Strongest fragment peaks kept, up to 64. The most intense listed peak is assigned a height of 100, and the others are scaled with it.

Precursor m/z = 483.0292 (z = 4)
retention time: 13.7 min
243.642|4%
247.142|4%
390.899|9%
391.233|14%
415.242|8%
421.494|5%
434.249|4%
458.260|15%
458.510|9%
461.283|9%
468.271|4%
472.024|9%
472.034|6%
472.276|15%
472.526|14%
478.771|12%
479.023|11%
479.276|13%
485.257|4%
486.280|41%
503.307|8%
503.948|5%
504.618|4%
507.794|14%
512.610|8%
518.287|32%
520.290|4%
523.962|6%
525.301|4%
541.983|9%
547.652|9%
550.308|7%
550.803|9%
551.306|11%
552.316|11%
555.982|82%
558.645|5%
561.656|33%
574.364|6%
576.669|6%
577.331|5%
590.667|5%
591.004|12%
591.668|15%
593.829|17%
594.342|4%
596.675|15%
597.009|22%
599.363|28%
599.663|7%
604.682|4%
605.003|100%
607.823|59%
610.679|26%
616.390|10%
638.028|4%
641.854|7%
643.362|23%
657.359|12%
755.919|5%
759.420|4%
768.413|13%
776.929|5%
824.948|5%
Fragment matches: 607.823 b10 2+ | 486.280 y4-NH3 | 561.656 y14 3+ | 599.363 y5-NH3 | 610.679 y15 3+ | 458.260 b7 2+ | 472.276 y8 2+ | 507.794 y9 2+ | 479.276 p-NH3 4+ 13C2 | 478.771 p-NH3 4+ | 657.359 b11 2+ | 479.023 p-NH3 4+ 13C | 551.306 b9 2+ 13C | 616.390 y5 | 550.803 b9 2+ | 390.899 y10 3+ | 415.242 y3-NH3 | 503.307 y4 | 641.854 y11-NH3 2+ | 523.962 y13 3+ | 421.494 y14 4+ | 577.331 y10-NH3 2+ | 776.929 y13-NH3 2+ | 759.420 b6 | 247.142 b2 | 243.642 y4-NH3 2+
Match: VFINRERANNVLARTR
Conf.: 0.99
Modifications: none; Chemical formula: C82H141N31O23; Monoisotopic mass: 1928.0817 Da; Mass error: +3.1 ppm; Share of listed intensity explained: 42%; Bond coverage: 10 of 15; Species: Mus musculus

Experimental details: The biological source of the sample is Mus musculus. The sample: material: plasma; extract: endogenous peptide extract. Prep note: protease digestion skipped. Measured on timsTOF HT.